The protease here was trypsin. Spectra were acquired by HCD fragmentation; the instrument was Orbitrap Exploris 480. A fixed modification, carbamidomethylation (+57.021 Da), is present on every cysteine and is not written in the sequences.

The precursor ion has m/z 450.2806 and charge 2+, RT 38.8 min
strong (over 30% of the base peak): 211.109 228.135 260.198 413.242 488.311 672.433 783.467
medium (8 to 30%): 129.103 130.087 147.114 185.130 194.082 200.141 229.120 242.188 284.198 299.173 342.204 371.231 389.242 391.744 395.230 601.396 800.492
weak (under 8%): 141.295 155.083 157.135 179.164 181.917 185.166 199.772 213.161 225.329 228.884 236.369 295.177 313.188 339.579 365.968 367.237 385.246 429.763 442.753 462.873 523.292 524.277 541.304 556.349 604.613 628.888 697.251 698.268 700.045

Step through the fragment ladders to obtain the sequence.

The neutral mass of the precursor (m/z 450.2806, 2+) is 898.547 Da.

Series: y; read from: C-terminus; start: water plus a proton (19.018):
y1 147.114: +128.096 = K
y2 260.198: +113.084 = L/I
y3 389.242: +129.044 = E
y4 488.311: +99.069 = V
y5 601.396: +113.085 = L/I
y6 672.433: +71.037 = A
y7 800.492: +128.059 = Q
MH+ - last y ion: 99.06 = V

b ions read from the N-terminal end; the starting point is a proton (1.007):
b2 228.135: +227.128 = a gap, perhaps A + R, or L/I + N, or Q + V
b3 299.173: +71.038 = A

The peptide matched here is VQAIVELK; its mass is calculated as 898.549 Da. The steps do not tell L from I, so the letters chosen there are not shown by the ladders.

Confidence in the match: 99%
Peak annotations:
147.11,y1
260.20,y2
389.24,y3
488.31,y4
601.40,y5
672.43,y6
800.49,y7
228.14,b2
299.17,b3
129.10,y1-18
130.09,y1-17
242.19,y2-18
371.23,y3-18
783.47,y7-17
391.74,y7-18^2+
211.11,b2-17
395.23,b4-17
200.14,a2
157.14,internal-AI-28
185.13,internal-AI
185.17,internal-IV-28
213.16,internal-IV
229.12,internal-VE
284.20,internal-AIV
313.19,internal-QAI
342.20,internal-IVE
413.24,internal-AIVE